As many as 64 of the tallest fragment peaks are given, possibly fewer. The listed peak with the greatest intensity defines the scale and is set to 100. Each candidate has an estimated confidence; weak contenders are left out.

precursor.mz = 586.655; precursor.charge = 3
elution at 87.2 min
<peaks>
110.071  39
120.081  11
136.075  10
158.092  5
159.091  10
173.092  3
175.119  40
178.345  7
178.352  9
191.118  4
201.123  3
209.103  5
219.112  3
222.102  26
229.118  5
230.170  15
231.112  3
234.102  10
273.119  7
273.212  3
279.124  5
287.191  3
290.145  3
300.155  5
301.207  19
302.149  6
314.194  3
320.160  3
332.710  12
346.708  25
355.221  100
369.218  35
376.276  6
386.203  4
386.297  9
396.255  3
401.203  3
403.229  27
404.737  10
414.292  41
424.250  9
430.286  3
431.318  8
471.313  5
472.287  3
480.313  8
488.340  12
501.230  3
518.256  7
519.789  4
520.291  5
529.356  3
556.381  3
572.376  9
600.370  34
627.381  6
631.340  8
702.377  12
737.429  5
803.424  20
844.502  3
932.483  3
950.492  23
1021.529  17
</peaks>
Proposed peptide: (tmt)-AIWHAFTALDLDR
ID confidence: very strong
Molecular formula: C79[13C]4H125N20[15N]O21 | Monoisotopic mass: 1756.9463 Da | Intensity explained: 62% | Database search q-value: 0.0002 | Measured neutral mass: 1756.943 Da | Residues the ladder does not order: none
Assigned peaks: Imm-H 110.071 | Imm-F 120.081 | y1-NH3 158.092 | Imm-W 159.091 | TA internal 173.092 | y1 175.119 | AF-CO internal 191.118 | LD-CO internal 201.123 | HA internal 209.103 | AF internal 219.112 | LD internal 229.118 | tag ion 230.170 | y2-NH3 273.119 | a1 273.212 | y2 290.145 | ALD internal 300.155 | b1 301.207 | AFT-H2O internal 302.149 | AFT internal 320.160 | b4++ 369.218 | y3-NH3 386.203 | a2 386.297 | TALD internal 401.203 | y3 403.229 | b5++ 404.737 | b2 414.292 | y4-NH3 501.230 | y4 518.256 | b7-H2O++ 519.789 | b7-H2O++ M+1 520.291 | a3 572.376 | b3 600.370 | y5 631.340 | y6 702.377 | b4 737.429 | y7 803.424 | y8-H2O 932.483 | y8 950.492 | y9 1021.529

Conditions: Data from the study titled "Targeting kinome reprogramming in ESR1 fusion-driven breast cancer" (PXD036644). The study covers Homo sapiens and Mus musculus. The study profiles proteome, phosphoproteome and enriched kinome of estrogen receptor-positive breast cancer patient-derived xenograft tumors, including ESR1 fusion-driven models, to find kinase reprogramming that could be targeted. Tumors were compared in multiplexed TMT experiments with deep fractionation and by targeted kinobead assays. Proteins were cut into peptides with trypsin. Mass spectrometer: LTQ Orbitrap. Fragmentation method: HCD.